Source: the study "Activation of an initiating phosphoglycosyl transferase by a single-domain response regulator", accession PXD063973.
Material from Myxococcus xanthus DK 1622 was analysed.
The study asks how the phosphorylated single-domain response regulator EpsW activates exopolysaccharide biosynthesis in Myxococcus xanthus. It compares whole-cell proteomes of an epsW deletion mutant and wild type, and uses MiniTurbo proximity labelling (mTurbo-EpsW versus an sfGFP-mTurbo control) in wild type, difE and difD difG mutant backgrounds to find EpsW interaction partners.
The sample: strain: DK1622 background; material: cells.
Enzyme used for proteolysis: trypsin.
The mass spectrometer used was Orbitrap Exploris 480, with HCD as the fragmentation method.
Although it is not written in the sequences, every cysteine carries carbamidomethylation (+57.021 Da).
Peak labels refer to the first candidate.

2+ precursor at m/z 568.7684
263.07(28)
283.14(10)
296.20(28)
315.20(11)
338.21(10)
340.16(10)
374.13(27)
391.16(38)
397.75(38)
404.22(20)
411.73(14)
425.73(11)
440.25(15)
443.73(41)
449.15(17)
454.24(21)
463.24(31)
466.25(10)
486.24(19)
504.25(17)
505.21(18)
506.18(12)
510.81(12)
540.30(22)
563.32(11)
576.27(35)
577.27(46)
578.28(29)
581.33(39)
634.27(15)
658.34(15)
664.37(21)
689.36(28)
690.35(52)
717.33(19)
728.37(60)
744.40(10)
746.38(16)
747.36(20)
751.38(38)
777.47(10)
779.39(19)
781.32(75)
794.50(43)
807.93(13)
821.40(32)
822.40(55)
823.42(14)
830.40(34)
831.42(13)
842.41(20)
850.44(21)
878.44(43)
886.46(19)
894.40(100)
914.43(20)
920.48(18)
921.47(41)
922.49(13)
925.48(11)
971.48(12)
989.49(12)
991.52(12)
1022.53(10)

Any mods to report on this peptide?
Yes, it has oxidation on M6.

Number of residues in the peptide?
The peptide is 9 residues long.

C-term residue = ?
E = glutamate.

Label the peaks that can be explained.
y(3) +WGE = 391.16; y(6) +KDM[Oxidation] = 781.32; y(7) +L = 894.40; y(8)^2+ +L = 504.25; b(6) = 746.38; b(8) +WG = 989.49; b(3)-H2O = 338.21; b(5)-H2O = 581.33; b(6)-H2O = 728.37; b(7)-H2O = 914.43; b(8)-CH4SO = 925.48; b(8)-H2O = 971.48; b(8)-H2O^2+ = 486.24; int DM[Oxidation]W = 449.15; int DM[Oxidation]WG = 506.18

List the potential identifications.
ELLKDM[Oxidation]WGE - 99%

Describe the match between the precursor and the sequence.
A theoretical m/z of 568.7683 puts the error at +0.3 ppm.